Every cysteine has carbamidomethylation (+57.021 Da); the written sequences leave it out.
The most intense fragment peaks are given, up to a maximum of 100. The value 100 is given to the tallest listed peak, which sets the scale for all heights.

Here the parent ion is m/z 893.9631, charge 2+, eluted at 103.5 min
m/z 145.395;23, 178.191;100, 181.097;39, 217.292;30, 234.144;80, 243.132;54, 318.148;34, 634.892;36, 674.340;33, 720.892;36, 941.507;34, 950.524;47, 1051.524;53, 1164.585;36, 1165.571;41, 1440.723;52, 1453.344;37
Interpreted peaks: y2 +SK 234.14, y8 950.52, b2 +IE 243.13, b9 1051.52, b10 +L 1164.59, b12 +FE 1440.72
Putative IDs:
#1 IEEQSLHDVLFELSK, 0.90
Mods: none
Chemical formula: C80H127N19O27
Calculated monoisotopic mass: 1785.9149 Da
Share of listed intensity explained: 42%
Cleavages seen: 6 of 14
Protein's organism: Homo sapiens
Measured neutral mass: 1785.912 Da

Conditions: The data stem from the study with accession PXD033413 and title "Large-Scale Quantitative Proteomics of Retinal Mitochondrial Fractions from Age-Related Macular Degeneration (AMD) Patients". The specimen is from Homo sapiens. Conditions of this sample: material: retinal pigment epithelium, organelle-enriched fraction; clinical group: early AMD (Minnesota Grading System stage 2). Enzymatic digestion was performed using trypsin. Tandem mass spectra were obtained on Orbitrap Fusion Lumos.